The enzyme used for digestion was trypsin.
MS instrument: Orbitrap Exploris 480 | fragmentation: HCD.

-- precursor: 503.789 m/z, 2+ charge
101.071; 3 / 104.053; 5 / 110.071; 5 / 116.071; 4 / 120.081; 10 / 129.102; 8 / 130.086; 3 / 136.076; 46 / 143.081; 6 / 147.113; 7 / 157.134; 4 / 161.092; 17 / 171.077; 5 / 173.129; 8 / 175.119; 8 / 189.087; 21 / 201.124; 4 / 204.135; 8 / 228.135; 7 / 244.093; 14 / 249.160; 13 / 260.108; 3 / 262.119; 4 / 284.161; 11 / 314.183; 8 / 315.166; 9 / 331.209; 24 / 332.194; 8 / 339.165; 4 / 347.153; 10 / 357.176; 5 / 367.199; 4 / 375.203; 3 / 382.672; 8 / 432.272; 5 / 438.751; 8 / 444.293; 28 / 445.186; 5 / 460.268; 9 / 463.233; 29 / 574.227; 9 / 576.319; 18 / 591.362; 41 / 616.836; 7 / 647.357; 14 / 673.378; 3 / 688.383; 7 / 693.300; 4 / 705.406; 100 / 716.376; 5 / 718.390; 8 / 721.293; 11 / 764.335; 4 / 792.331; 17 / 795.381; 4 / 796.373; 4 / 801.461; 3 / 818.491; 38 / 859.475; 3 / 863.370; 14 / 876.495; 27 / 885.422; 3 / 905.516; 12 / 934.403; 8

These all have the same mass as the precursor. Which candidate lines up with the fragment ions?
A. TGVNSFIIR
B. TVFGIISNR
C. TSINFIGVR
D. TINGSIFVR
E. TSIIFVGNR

Answer: C
Ion matches (b and y): 2 for A, 3 for B, 8 for C, 2 for D and 5 for E.

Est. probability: 99%
Assignments:
705.406,y6
591.362,y5
818.491,y7
444.293,y4
331.209,y3
189.087,b2
161.092,a2
905.516,y8
284.161,b3-H2O
120.081,Imm-F
315.166,int SIN
314.183,y3-NH3
173.129,int SI-CO
175.119,y1
688.383,y6-NH3
228.135,int IN
171.077,b2-H2O
262.119,int NF
201.124,int SI
801.461,y7-NH3
375.203,int INF
Likely co-fragmented peptide: SGYHEFAAALMQGK, charge 3, m/z 503.91; its peaks: y1 147.113, y2 204.135, y3 332.194, b4 445.186, y4 463.233, b5 574.227, y5 576.319, y6 647.357, y7 718.390, b6 721.293, b7 792.331, b8 863.370, b9 934.403